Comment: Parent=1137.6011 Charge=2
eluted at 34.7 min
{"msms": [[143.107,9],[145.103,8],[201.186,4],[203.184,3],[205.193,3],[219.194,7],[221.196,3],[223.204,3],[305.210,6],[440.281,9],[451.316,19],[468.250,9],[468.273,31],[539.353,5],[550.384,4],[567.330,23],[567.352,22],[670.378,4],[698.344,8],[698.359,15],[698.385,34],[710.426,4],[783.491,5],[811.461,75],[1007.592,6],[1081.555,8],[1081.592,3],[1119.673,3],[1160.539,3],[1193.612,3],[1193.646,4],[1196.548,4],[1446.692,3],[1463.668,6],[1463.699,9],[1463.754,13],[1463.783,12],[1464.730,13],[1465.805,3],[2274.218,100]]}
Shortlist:
  [iTRAQ8plex]-YVMLPVADQENC[Carbamidomethyl]VK[iTRAQ8plex] - 99%
PTMs: an iTRAQ 8-plex tag on the N-terminus, carbamidomethylation on C12 and an iTRAQ 8-plex tag on K14
Chemical formula: C86[13C]14H164N24[15N]2O29S2
Calculated mass: 2273.2009 Da
Explained intensity: 49%
Backbone bonds with an ion: 9 of 13
Order not fixed by the main ion series: P5-V6, A7-D8, Q9-N11
Fragment assignments:
y1 451.316
y2 550.384
y3 710.426
y6 1081.555
y10 1463.754
b1 468.273
b2 567.352
b3 698.385
b4 811.461
b6 1007.592
b8 1193.646
y10-NH3 1446.692
a1 440.281
a2 539.353
a3 670.378
tag ion 305.210

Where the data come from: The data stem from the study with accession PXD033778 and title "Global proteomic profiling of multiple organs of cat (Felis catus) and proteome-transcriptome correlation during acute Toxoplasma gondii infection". The sample is from Felis catus. The digestion used trypsin. Acquired on TripleTOF 5600.